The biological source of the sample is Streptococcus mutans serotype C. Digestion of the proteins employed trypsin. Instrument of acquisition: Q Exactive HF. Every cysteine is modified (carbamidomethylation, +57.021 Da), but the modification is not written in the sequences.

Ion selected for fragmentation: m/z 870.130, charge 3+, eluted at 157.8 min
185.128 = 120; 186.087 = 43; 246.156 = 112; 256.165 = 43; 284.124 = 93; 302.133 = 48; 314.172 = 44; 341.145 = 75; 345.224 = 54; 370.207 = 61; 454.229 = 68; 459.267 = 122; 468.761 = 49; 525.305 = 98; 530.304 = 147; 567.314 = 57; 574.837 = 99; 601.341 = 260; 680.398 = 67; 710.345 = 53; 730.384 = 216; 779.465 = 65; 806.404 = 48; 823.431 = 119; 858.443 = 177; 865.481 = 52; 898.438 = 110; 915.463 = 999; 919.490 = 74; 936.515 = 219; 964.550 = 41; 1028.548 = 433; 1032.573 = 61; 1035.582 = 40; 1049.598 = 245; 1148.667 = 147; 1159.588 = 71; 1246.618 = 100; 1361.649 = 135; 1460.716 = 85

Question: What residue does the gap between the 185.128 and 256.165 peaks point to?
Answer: gap=71.037; residue=alanine (A); residue mass=71.037

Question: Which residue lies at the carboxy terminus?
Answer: Arginine (R)

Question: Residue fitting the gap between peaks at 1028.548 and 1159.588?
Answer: Between the peaks lies a gap of 131.040, matching methionine (M), for which the residue mass is 131.040.

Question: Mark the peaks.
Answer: 246.16 is y2; 345.22 is y3; 459.27 is y4; 530.30 is y5; 601.34 is y6; 730.38 is y7; 858.44 is y8; 915.46 is y9; 1028.55 is y10; 1159.59 is y11; 1246.62 is y12; 1361.65 is y13; 1460.72 is y14; 185.13 is b2; 256.17 is b3; 370.21 is b4; 710.35 is b7; 823.43 is b8; 936.52 is b9; 1049.60 is b10; 1148.67 is b11; 898.44 is y9-NH3; 806.40 is b8-NH3; 919.49 is b9-NH3; 1032.57 is b10-NH3; 186.09 is internal AN; 284.12 is internal VDS-H2O; 302.13 is internal VDS; 314.17 is internal VVD; 341.15 is internal PNE; 454.23 is internal PNEI; 567.31 is internal PNEIL; 680.40 is internal PNEILL

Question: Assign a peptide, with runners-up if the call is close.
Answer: ALANPNEILLVVDSMIGQEAANVAR
Confidence: very strong